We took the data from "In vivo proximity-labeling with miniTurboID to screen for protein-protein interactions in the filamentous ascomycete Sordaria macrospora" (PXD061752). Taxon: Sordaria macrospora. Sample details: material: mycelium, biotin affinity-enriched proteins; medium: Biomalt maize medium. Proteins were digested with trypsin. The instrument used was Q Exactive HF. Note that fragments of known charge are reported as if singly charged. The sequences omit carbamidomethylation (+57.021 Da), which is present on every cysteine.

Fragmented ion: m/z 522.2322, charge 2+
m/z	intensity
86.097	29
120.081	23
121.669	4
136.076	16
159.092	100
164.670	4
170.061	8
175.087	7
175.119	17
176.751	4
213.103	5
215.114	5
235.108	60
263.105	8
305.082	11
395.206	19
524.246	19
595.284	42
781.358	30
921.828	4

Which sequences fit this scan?
- DFWAEYGR, probability 0.99

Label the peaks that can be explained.
120.08: F immonium, 136.08: Y immonium, 159.09: W immonium, 175.12: y(1), 215.11: y(2)-NH3, 235.11: a(2), 263.11: b(2), 395.21: y(3), 524.25: y(4), 595.28: y(5), 781.36: y(6)

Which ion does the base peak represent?
The ion W immonium gives the peak at m/z 159.092; it corresponds to the immonium ion of tryptophan.